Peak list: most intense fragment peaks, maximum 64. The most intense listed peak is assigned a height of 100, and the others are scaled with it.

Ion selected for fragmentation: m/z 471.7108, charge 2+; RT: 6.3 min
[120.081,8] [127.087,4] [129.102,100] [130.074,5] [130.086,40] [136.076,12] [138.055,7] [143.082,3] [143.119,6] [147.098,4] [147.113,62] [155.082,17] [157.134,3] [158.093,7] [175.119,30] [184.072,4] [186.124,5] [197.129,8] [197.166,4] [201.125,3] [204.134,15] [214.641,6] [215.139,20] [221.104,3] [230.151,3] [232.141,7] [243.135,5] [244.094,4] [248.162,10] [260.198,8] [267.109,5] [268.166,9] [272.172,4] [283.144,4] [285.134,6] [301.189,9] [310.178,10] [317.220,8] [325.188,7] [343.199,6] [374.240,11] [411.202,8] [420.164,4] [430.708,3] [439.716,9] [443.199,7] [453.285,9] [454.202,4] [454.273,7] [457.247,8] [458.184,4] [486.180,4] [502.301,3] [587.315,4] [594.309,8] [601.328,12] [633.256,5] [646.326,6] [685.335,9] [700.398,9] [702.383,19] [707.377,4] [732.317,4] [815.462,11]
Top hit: GGSM[+15.9949]HFYK, high, 99%
Elemental formula: C42H59N11O12S | Error: +0.5 ppm | Matched intensity: 45% | Residues whose order the peaks leave open: G2-M4
Peaks accounted for: 120.081 -> F immonium | 129.102 -> y1-H2O+ | 130.086 -> y1-NH3+ | 136.076 -> Y immonium | 147.113 -> y1+ | 184.072 -> b3-H2O+ | 310.178 -> y2+ | 411.202 -> y7-CH4SO++ | 439.716 -> precursor-CH4SO++ | 443.199 -> y7++ | 457.247 -> y3+ | 458.184 -> a5+ | 486.180 -> b5+ | 594.309 -> y4+ | 633.256 -> b6+ | 732.317 -> b7-CH4SO+

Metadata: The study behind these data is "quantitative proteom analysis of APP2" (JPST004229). Organism of origin: Arabidopsis thaliana. The study examines how Rubisco large subunit (RbcL) in Arabidopsis is processed at its N-terminus by chloroplast aminopeptidases (MetAP1C, AMPP2) and the acetyltransferase GNAT7. It asks how disrupting this pathway affects Rubisco assembly, stimulation and stability. This dataset is a quantitative proteome analysis related to AMPP2. The sample was digested using trypsin. MS instrument: Orbitrap Exploris 480 | fragmentation: HCD.